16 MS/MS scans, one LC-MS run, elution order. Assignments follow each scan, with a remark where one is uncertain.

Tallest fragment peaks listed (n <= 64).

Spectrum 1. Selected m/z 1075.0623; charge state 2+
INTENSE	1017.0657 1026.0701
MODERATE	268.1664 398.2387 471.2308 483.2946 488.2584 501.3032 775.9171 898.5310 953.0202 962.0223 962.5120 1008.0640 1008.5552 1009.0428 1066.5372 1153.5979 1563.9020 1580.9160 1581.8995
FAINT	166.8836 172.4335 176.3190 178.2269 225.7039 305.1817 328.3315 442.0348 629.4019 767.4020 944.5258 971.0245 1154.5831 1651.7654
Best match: QRADSRES[+79.9663]LKPATKPVASK
Certainty: 0.40
Other possibilities: QRADS[+79.9663]RESLKPATKPVASK (confidence 0.40); QRADSRESLKPAT[+79.9663]KPVASK (confidence 0.10)
Species: Mus musculus
Peak assignments for the leading candidate:
ion	m/z
PVA internal	268.1664
y_3	305.1817
KPAT internal	398.2387
b_4	471.2308
y_5-H2O	483.2946
y_5	501.3032
y_6	629.4019
b_14-H3PO4²⁺	775.9171
y_9	898.5310
b_18-H3PO4²⁺	953.0202
p-H3PO4²⁺	1026.0701
p-NH3²⁺	1066.5372
b_10-H3PO4	1153.5979
y_15-H3PO4	1580.9160

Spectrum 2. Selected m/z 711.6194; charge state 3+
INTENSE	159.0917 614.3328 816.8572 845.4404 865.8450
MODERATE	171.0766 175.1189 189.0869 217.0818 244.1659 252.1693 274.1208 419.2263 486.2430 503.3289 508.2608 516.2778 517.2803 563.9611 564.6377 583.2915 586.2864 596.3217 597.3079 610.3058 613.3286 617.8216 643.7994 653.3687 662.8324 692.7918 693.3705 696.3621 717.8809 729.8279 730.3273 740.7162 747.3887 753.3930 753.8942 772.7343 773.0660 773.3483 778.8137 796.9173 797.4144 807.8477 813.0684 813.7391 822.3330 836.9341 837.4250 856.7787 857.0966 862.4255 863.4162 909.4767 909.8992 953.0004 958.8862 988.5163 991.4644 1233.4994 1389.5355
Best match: TDWSSGDASRPSSDSADS[+79.9663]PK
Certainty: 0.65
Other possibilities: TDWSSGDASRPSSDS[+79.9663]ADSPK (confidence 0.15)
Peak assignments for the leading candidate:
ion	m/z
immonium W	159.0917
a_2	189.0869
b_2	217.0818
y_2	244.1659
y_6-H3PO4	586.2864
y_13-H3PO4²⁺	643.7994
y_13²⁺	692.7918
y_15-H3PO4²⁺	729.8279
y_15-H3PO4²⁺ 13C	730.3273
y_16-H3PO4²⁺	773.3483
y_15²⁺	778.8137
y_17-H3PO4²⁺	816.8572
y_16²⁺	822.3330
y_17²⁺	865.8450
y_18-H3PO4²⁺	909.8992
y_18²⁺	958.8862

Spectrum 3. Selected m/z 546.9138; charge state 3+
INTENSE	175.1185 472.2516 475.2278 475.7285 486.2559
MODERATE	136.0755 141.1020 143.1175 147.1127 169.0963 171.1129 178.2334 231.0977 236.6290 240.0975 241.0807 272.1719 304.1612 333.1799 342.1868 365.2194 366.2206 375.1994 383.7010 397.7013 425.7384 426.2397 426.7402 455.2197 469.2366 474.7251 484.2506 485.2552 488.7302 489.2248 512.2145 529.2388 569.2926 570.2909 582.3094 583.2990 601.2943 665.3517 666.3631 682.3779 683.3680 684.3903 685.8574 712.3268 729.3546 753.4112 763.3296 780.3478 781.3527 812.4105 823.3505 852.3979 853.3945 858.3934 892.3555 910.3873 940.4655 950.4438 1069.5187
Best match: WRGS[+79.9663]LTEQEPAER
Certainty: 0.95
Calculated mass: 1637.7199 Da; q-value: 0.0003; Species: Mus musculus; Residues the ladder does not order: W1-T6
Peak assignments:
ion	m/z
y_1	175.1185
y_4²⁺	236.6290
y_2	304.1612
b_6-H3PO4²⁺	342.1868
y_3	375.1994
y_4-NH3	455.2197
b_4-H3PO4	469.2366
y_4	472.2516
b_5-H3PO4	582.3094
y_5	601.2943
b_6-H3PO4	683.3680
y_6-NH3	712.3268
y_6	729.3546
b_6-H2O	763.3296
b_7-H3PO4	812.4105
y_7	858.3934
b_7	910.3873
b_8-H3PO4	940.4655
b_9-H3PO4	1069.5187

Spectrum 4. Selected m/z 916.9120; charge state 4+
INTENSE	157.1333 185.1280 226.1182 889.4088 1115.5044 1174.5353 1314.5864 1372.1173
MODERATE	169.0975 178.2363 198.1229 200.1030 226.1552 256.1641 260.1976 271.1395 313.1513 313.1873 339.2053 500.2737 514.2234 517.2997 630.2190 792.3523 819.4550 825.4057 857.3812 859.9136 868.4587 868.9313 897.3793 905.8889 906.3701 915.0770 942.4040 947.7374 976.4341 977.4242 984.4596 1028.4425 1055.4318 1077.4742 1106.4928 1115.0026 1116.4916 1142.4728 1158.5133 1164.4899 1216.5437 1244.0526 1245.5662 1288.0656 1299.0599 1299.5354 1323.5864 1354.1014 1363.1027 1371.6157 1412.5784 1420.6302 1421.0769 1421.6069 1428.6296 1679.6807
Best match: LAAGAESPQPASGNSPSEDDRSKS[+79.9663]APTSPC[+57.0215]DQELK
Certainty: 0.90
Calculated mass: 3663.5996 Da; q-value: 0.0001; Species: Mus musculus; Residues the ladder does not order: L1-A2, A5-Q9, P10-S22, C30-D31, Q32-E33, L34-K35
Peak assignments:
ion	m/z
a_2	157.1333
b_2	185.1280
AAG internal	200.1030
b_3	256.1641
y_2	260.1976
AAGA internal	271.1395
SPQ internal	313.1513
b_4	313.1873
y_4-NH3	500.2737
y_13³⁺	514.2234
y_4	517.2997
PC[+57.0215]DQE internal	630.2190
y_6	792.3523
b_9	825.4057
y_7	889.4088
y_8	976.4341
y_9	1077.4742
y_20-H3PO4²⁺	1115.0026
y_20-H3PO4²⁺ 13C	1115.5044
y_21-H3PO4²⁺	1158.5133
y_10	1174.5353
y_23-H3PO4²⁺	1244.0526
y_11	1245.5662
y_12-H3PO4	1314.5864
y_26-H3PO4²⁺	1371.6157
y_26-H3PO4²⁺ 13C	1372.1173
y_12	1412.5784
y_26²⁺	1420.6302
b_29-NH3²⁺	1428.6296

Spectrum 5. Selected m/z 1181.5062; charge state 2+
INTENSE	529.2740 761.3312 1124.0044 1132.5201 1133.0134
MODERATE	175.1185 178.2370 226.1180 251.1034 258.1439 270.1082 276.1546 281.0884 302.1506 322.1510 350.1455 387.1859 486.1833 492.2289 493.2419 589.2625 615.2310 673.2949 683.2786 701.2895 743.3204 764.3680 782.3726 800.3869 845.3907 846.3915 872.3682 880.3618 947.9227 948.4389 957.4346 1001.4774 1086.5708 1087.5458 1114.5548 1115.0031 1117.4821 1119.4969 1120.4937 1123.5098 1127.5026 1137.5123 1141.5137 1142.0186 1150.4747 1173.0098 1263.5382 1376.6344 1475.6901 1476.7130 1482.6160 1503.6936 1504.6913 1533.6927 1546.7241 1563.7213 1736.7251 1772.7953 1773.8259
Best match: ATFAGGS[+79.9663]RDGVITC[+57.0215]QPGDSEEK
Certainty: 0.50
Other possibilities: AT[+79.9663]FAGGSRDGVITC[+57.0215]QPGDSEEK (confidence 0.40)
Species: Mus musculus
Peak assignments for the leading candidate:
ion	m/z
y_2-H2O	258.1439
PGD internal	270.1082
y_2	276.1546
b_3-H2O	302.1506
y_3-H2O	387.1859
PGDSE internal	486.1833
y_4	492.2289
y_12-NH3²⁺	673.2949
y_7-H2O	743.3204
y_7	761.3312
b_9-H3PO4	845.3907
y_8-NH3	872.3682
b_11-H3PO4	1001.4774
b_12-H3PO4	1114.5548
p-H3PO4²⁺	1132.5201
p-H3PO4²⁺ 13C	1133.0134
y_10	1150.4747
y_11	1263.5382
b_15-H3PO4	1503.6936
b_15-H3PO4 13C	1504.6913
b_18-H3PO4	1772.7953

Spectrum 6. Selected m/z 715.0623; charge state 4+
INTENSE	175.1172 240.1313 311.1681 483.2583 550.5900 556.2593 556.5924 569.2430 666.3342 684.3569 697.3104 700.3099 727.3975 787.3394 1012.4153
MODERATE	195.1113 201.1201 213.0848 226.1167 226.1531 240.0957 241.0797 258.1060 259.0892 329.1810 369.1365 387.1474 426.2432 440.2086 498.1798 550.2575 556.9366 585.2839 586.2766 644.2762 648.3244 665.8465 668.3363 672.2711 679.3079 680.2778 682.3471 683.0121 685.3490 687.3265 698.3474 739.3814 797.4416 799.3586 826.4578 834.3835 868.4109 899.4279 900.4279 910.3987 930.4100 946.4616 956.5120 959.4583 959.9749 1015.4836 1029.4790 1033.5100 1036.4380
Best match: SGTSEKKEVSPDSS[+79.9663]EAEELSDC[+57.0215]LHR
Certainty: 0.35
Other possibilities: SGTSEKKEVSPDS[+79.9663]SEAEELSDC[+57.0215]LHR (confidence 0.25); SGTSEKKEVS[+79.9663]PDSSEAEELSDC[+57.0215]LHR (confidence 0.15); S[+79.9663]GTSEKKEVSPDSSEAEELSDC[+57.0215]LHR (confidence 0.05)
Species: Mus musculus
Peak assignments for the leading candidate:
ion	m/z
y_1	175.1172
b_7³⁺	240.1313
SPDS internal	387.1474
y_4	585.2839
y_5	700.3099
y_6	787.3394
y_20³⁺	799.3586
y_7	900.4279
b_18-H3PO4²⁺	930.4100
b_9	946.4616
b_10-H2O	1015.4836
y_8	1029.4790
b_10	1033.5100

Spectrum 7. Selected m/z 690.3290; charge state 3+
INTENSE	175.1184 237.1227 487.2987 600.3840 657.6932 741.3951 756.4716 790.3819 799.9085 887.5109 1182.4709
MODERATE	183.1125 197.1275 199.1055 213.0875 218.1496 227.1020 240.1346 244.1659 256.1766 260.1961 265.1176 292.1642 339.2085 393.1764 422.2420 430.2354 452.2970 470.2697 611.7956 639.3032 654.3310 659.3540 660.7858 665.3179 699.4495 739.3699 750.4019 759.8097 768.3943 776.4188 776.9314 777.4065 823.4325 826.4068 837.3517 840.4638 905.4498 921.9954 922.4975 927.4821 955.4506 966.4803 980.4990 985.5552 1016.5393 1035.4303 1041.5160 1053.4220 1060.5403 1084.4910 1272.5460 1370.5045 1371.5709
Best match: RVT[+79.9663]LDGDSEEMGVIPSKR
Certainty: 0.99
Calculated mass: 2067.9660 Da; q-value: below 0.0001; Species: Mus musculus; Residues the ladder does not order: R1-V2, T3-D7, S8-E9, P15-K17
Peak assignments:
ion	m/z
y_1	175.1184
b_2	256.1766
b_4-H3PO4	452.2970
y_4-NH3	470.2697
y_4	487.2987
y_5	600.3840
y_6	699.4495
b_7-H3PO4	739.3699
y_7	756.4716
b_8-H3PO4	826.4068
b_7	837.3517
y_8	887.5109
b_9-H3PO4	955.4506
b_9	1053.4220
b_10-H3PO4	1084.4910
b_10	1182.4709
b_12-H3PO4	1272.5460

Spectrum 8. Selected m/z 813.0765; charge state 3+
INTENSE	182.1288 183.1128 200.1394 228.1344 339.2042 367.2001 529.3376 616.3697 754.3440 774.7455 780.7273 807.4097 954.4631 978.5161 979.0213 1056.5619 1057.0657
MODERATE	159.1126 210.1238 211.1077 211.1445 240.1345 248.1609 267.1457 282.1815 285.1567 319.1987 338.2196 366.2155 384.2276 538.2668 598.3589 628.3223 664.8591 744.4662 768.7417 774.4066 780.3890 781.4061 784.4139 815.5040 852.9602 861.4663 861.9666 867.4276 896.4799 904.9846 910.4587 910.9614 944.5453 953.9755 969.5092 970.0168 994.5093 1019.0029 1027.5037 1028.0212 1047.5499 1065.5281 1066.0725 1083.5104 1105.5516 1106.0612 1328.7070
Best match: QVGVFSPARS[+79.9663]PGTEEAKSPLATK
Certainty: 0.98
Calculated mass: 2436.2050 Da; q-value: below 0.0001; Species: Mus musculus; Residues the ladder does not order: Q1-V2, P7-S10, P11-E14, P19-L20, T22-K23
Peak assignments:
ion	m/z
a_2	200.1394
b_2-H2O	210.1238
b_2-NH3	211.1077
PL internal	211.1445
b_2	228.1344
y_2	248.1609
b_3-H2O	267.1457
PLA internal	282.1815
b_3	285.1567
y_3	319.1987
b_4-H2O	366.2155
b_4-NH3	367.2001
b_4	384.2276
y_5	529.3376
y_6-H2O	598.3589
y_6	616.3697
y_13²⁺	664.8591
y_7	744.4662
p-NH3³⁺	807.4097
y_8	815.5040
y_17-H3PO4²⁺	861.4663
y_17-H3PO4²⁺ 13C	861.9666
y_18-H3PO4²⁺	904.9846
y_17²⁺	910.4587
y_17²⁺ 13C	910.9614
y_9	944.5453
y_18²⁺	953.9755
y_19-H3PO4²⁺	978.5161
y_19-H3PO4²⁺ 13C	979.0213
y_19-NH3²⁺	1019.0029
y_19²⁺	1027.5037
y_10-NH3	1056.5619
y_21²⁺	1105.5516
y_21²⁺ 13C	1106.0612
y_13	1328.7070

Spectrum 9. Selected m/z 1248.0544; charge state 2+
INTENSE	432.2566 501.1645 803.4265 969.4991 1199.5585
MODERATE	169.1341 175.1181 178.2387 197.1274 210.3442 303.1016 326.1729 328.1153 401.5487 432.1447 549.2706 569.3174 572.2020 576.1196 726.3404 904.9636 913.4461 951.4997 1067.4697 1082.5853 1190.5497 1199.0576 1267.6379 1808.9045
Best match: [+42.0106]-MEESAPVESQGQLPS[+79.9663]PHHGSLR
Certainty: 0.90
Calculated mass: 2494.0948 Da; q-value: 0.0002; Species: Mus musculus; Residues the ladder does not order: M1-E2, S4-L13, P14-S15, P16-H17, G19-L21
Peak assignments:
ion	m/z
PV-CO internal	169.1341
y_1	175.1181
PV internal	197.1274
b_2	303.1016
PVE internal	326.1729
b_3	432.1447
y_4	432.2566
b_4-H2O	501.1645
y_5	569.3174
b_5-H2O	572.2020
y_7	803.4265
y_9-H3PO4	969.4991
y_9	1067.4697
y_10-H3PO4	1082.5853
p-H3PO4²⁺	1199.0576

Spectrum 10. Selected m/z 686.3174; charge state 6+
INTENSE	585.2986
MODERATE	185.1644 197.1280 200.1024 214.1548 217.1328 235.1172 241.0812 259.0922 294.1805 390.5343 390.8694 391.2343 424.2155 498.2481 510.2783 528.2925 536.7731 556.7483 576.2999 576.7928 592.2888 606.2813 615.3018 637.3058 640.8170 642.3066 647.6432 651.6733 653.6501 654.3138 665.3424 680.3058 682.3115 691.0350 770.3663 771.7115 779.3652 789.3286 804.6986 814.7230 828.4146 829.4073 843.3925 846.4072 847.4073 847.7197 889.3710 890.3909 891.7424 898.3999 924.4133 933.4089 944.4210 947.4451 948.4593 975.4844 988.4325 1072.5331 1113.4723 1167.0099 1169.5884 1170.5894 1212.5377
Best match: QIAQS[+79.9663]KEDDDVIVNKPHVSDEEEEEPPFYHHPFK
Certainty: 0.50
Other possibilities: QIAQSKEDDDVIVNKPHVS[+79.9663]DEEEEEPPFYHHPFK (confidence 0.35)
Species: Mus musculus
Peak assignments for the leading candidate:
ion	m/z
AQ internal	200.1024
a_2	214.1548
PH internal	235.1172
EE-H2O internal	241.0812
EE internal	259.0922
y_2	294.1805
y_9³⁺	390.5343
y_9³⁺ 13C	390.8694
y_3	391.2343
b_4-NH3	424.2155
y_4-H2O	510.2783
y_4	528.2925
y_8²⁺	536.7731
b_10-H3PO4²⁺	556.7483
y_9²⁺	585.2986
b_11-H3PO4²⁺	606.2813
y_10-H2O²⁺	640.8170
PPFYH internal	642.3066
PFYHH internal	682.3115
PPFYHH internal	779.3652
y_6	828.4146
y_7	975.4844
y_8	1072.5331
y_19-NH3²⁺	1167.0099
y_9	1169.5884
y_9 13C	1170.5894

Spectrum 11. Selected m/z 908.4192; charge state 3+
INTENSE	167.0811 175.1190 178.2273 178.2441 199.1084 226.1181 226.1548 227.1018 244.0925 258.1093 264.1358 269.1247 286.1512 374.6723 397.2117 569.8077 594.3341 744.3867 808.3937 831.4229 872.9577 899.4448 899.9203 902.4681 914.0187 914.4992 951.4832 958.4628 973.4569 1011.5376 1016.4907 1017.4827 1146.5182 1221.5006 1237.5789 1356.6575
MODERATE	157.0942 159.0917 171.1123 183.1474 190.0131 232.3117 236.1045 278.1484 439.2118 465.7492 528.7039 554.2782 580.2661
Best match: ERPKT[+79.9663]PPSNLS[+79.9663]PIEDASPTEELR
Certainty: 0.65
Other possibilities: ERPKTPPS[+79.9663]NLS[+79.9663]PIEDASPTEELR (confidence 0.15); ERPKT[+79.9663]PPS[+79.9663]NLSPIEDASPTEELR (confidence 0.10)
Species: Mus musculus
Peak assignments for the leading candidate:
ion	m/z
y_1	175.1190
b_2-NH3	269.1247
b_2	286.1512
b_5-H3PO4	594.3341
y_6	744.3867
y_7	831.4229
y_8	902.4681
b_8	973.4569
y_9	1017.4827
y_10	1146.5182
y_12	1356.6575

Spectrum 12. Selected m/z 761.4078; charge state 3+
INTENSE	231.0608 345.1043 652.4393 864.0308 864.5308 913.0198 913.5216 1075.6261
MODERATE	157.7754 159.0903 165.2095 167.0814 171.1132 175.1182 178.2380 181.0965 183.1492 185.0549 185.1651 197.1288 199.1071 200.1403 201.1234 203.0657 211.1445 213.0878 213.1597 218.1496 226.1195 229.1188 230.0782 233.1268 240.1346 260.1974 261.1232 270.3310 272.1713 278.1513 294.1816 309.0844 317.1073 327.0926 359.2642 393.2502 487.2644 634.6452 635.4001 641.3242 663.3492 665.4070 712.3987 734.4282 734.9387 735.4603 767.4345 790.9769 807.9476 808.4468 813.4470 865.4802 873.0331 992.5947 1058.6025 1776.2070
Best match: DDNLPLTEAVRPKT[+79.9663]PPVVIK
Certainty: 0.90
Calculated mass: 2281.2083 Da; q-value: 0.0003; Species: Mus musculus; Residues the ladder does not order: P5-L6, T7-R11, P12-T14, P15-V17, I19-K20
Peak assignments:
ion	m/z
a_2	203.0657
b_2	231.0608
y_2	260.1974
PPV internal	294.1816
a_3	317.1073
b_3-H2O	327.0926
b_3	345.1043
y_3	359.2642
PPVV internal	393.2502
y_6	652.4393
y_14²⁺	807.9476
y_14²⁺ 13C	808.4468
y_16-H3PO4²⁺	864.0308
y_16-H3PO4²⁺ 13C	864.5308
y_16²⁺	913.0198
y_16²⁺ 13C	913.5216
y_9	1058.6025

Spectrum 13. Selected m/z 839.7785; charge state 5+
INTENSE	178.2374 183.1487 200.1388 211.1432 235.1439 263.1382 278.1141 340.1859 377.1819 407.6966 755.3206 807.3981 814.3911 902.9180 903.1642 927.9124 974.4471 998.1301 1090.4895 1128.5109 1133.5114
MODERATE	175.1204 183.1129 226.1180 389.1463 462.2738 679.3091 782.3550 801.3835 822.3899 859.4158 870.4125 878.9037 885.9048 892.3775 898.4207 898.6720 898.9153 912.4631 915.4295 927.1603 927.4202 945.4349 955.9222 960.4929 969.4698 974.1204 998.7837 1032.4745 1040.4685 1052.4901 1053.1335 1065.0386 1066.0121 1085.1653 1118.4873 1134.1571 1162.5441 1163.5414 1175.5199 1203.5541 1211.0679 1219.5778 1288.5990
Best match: VYNIPLENYASGSDHLGS[+79.9663]HERPDKFLGPEHGMSSMSR
Certainty: 0.25
Other possibilities: VYNIPLENY[+79.9663]ASGSDHLGSHERPDKFLGPEHGMSSMSR (confidence 0.15); VYNIPLENYAS[+79.9663]GSDHLGSHERPDKFLGPEHGMSSMSR (confidence 0.10); VYNIPLENYASGS[+79.9663]DHLGSHERPDKFLGPEHGMSSMSR (confidence 0.10)
Peak assignments for the leading candidate:
ion	m/z
y_1	175.1204
a_2	235.1439
b_2	263.1382
PLE internal	340.1859
b_3	377.1819
y_7	755.3206
b_16-NH3²⁺	878.9037
y_8	892.3775
y_19-H2O²⁺	1090.4895
y_10	1118.4873
y_21-H3PO4²⁺	1162.5441
y_12	1288.5990

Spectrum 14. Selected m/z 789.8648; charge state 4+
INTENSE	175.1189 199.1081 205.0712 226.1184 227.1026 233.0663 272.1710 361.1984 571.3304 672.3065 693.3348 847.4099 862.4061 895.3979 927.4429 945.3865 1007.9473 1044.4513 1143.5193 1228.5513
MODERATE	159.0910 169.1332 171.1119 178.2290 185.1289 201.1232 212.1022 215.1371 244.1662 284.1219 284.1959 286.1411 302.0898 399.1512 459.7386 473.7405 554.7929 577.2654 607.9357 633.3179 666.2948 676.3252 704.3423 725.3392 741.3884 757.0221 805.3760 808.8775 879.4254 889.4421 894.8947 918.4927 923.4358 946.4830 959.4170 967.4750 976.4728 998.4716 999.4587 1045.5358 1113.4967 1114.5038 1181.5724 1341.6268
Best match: AALSHSGS[+79.9663]PGVVPEGNGAFLDDAHNVSEWR
Certainty: 0.60
Other possibilities: AALSHS[+79.9663]GSPGVVPEGNGAFLDDAHNVSEWR (confidence 0.15); AALS[+79.9663]HSGSPGVVPEGNGAFLDDAHNVSEWR (confidence 0.15)
Species: Mus musculus
Peak assignments for the leading candidate:
ion	m/z
immonium W	159.0910
y_1	175.1189
PEG internal	284.1219
y_2	361.1984
b_11-H3PO4²⁺	473.7405
y_4	577.2654
b_8-H3PO4	693.3348
y_21³⁺	757.0221
y_14²⁺	808.8775
b_10-H3PO4	847.4099
y_7	927.4429
b_10	945.3865
b_11-H3PO4	946.4830
y_8	998.4716
b_11	1044.4513
b_12-H3PO4	1045.5358
y_9	1113.4967
b_12	1143.5193
y_10	1228.5513
y_11	1341.6268

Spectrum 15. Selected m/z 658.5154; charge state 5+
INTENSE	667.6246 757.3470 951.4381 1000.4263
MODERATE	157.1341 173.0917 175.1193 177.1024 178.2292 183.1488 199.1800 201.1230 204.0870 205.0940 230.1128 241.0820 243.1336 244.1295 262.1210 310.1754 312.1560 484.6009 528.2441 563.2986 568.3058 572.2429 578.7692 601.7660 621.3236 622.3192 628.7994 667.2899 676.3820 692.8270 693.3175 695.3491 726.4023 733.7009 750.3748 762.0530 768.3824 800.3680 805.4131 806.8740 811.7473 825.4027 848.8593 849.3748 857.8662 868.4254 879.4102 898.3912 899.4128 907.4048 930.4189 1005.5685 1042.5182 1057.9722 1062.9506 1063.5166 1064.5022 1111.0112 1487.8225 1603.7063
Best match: VTQREHS[+79.9663]NEHVTESVADLLALEEPVDYK
Certainty: 0.40
Other possibilities: VTQREHSNEHVT[+79.9663]ESVADLLALEEPVDYK (confidence 0.30); VTQREHSNEHVTES[+79.9663]VADLLALEEPVDYK (confidence 0.15)
Species: Mus musculus
Peak assignments for the leading candidate:
ion	m/z
b_2	201.1230
y_2	310.1754
b_3-NH3	312.1560
b_14³⁺	572.2429
y_5	621.3236
b_17³⁺	667.2899
b_17³⁺ 13C	667.6246
y_6	750.3748
b_14-H2O²⁺	848.8593
b_14²⁺	857.8662
y_7	879.4102
b_15-H2O²⁺	898.3912
b_15²⁺	907.4048
b_17-H3PO4²⁺	951.4381
b_17²⁺	1000.4263
y_9	1063.5166

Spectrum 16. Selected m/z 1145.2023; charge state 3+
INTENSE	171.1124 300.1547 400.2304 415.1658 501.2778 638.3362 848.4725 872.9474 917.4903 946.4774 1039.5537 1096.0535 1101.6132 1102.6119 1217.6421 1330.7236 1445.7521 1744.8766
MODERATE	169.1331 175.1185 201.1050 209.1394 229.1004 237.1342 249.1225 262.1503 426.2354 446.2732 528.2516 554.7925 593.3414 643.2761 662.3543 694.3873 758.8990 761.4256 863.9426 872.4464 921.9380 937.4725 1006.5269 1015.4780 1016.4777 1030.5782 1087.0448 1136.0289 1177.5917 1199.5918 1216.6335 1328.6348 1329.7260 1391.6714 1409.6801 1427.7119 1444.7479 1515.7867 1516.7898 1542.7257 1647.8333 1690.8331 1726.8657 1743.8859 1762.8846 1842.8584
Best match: HVPASAVVSSAMNSAPVLGTS[+79.9663]PSS[+79.9663]PTFTFALSR
Certainty: 0.50
Other possibilities: HVPASAVVSSAMNSAPVLGT[+79.9663]SPSS[+79.9663]PTFTFALSR (confidence 0.15); HVPASAVVSSAMNSAPVLGTSPS[+79.9663]S[+79.9663]PTFTFALSR (confidence 0.10); HVPASAVVSSAMNSAPVLGTS[+79.9663]PS[+79.9663]SPTFTFALSR (confidence 0.05)
Peak assignments for the leading candidate:
ion	m/z
y_1	175.1185
a_2	209.1394
b_2	237.1342
y_2	262.1503
y_4	446.2732
y_10-H3PO4²⁺	554.7925
y_5	593.3414
b_7	662.3543
y_6	694.3873
b_8	761.4256
b_10-H2O	917.4903
b_11	1006.5269
y_9	1039.5537
b_15-H2O	1391.6714
b_15	1409.6801

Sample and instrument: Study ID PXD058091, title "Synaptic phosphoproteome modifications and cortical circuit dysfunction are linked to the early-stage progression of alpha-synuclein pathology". Species sampled: Mus musculus. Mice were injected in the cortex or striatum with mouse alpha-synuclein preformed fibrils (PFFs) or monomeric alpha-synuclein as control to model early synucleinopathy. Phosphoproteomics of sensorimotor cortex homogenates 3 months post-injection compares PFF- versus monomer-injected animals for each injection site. Sample conditions: strain: C57; material: sensorimotor cortex homogenate; treatment: alpha-synuclein preformed fibrils; time: 3 months post-injection; extract: phosphopeptide enrichment (PolyMAC). Proteins were digested with trypsin. The peptide ions were fragmented by HCD; the mass spectrometer was Orbitrap Fusion Lumos.